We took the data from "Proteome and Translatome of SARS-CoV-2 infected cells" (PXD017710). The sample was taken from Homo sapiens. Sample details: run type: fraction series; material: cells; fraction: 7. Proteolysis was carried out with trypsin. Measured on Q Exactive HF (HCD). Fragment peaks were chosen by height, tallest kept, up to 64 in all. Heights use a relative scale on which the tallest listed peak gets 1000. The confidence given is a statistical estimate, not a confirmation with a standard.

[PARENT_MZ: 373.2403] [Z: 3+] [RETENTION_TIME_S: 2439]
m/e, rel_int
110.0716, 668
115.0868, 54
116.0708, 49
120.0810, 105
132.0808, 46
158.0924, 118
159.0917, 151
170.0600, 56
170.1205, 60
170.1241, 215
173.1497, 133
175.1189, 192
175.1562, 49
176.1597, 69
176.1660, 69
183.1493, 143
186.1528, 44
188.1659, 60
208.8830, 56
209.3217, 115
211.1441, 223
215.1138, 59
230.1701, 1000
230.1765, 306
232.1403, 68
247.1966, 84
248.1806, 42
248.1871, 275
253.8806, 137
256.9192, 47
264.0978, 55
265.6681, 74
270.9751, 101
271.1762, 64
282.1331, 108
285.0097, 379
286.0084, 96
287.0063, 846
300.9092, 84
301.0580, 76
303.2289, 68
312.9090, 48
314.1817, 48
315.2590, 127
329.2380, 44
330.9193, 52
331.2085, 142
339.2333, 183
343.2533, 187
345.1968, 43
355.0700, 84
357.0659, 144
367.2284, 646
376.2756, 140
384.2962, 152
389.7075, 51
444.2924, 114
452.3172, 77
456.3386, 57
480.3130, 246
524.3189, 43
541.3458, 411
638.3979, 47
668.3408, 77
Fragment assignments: H immonium = 110.0716, y1-17 = 158.0924, y1 = 175.1189, y2-17 = 215.1138, intact tag = 230.1701, y2 = 232.1403, y5(2+) = 271.1762, y3-17 = 314.1817, y3 = 331.2085, a1 = 339.2333, b1 = 367.2284, y4 = 444.2924, a2 = 452.3172, b2 = 480.3130, y5-17 = 524.3189, y5 = 541.3458, y6 = 638.3979
Best candidate: (+229.16)-HLPPLVGR (near certain)
Formula: C49[13C]4H89N14[15N]O11
Calculated mass: 1116.6971 Da
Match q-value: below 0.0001